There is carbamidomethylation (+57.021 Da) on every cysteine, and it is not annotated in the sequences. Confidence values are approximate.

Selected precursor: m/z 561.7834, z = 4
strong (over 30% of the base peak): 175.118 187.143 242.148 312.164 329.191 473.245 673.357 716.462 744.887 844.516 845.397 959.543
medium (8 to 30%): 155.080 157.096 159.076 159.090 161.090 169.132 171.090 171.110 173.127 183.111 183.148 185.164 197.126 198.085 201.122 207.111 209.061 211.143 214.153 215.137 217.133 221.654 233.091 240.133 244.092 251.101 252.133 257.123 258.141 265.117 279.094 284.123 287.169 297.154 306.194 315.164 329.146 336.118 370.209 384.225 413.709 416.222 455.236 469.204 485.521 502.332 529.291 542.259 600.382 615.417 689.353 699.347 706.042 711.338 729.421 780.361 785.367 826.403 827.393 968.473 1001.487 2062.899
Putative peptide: LQQGASGSSLGVGTGVGDISGSPGR (0.90)
Molecular formula: C91H154N30O36
Precursor error: -4.3 ppm
Source protein: Uncharacterized protein (NITMOv2_1768, A0A0K2GB67)
Protein positions: 26-50
Taxon: Nitrospira moscoviensis
Order not fixed by the main ion series: L1-Q2, G4-T14, G15-V16, G17-D18, I19-S20, P23-G24
Assignments: y5 (473.245), y9 (845.397), y1 (175.118), y3 (329.191), y3-NH3 (312.164), b2 (242.148), y7 (673.357), y4 (416.222), a2 (214.153), internal GVGT (315.164), y5-H2O (455.236), b3 (370.209), y11 (1001.487), internal QGA (257.123), y6-H2O (542.259), y9-H2O (827.393), internal GVGD (329.146), b11-H2O (968.473), internal SLG-H2O (240.133), b8-H2O (711.338), internal SLG (258.141)
Further peaks fit a co-eluting peptide: YDGATILLTR (2+, m/z 561.81): b2 (279.094), b3 (336.118), y4 (502.332), y5 (615.417), y6 (716.462), y8 (844.516), y9 (959.543)

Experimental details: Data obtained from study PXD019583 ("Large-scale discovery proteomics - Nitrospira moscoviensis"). Origin (species): Nitrospira moscoviensis. Conditions of this sample: run type: fraction series; strain: M-1; genome: NZ_CP011801.1; material: cells; medium: NOB mineral salts medium with nitrite; setting: membrane bioreactor, steady state; extract: soluble protein fraction, high pH reversed-phase fractionated; fraction: high pH fraction 4. Protein digestion was performed with trypsin. Source instrument: Q Exactive.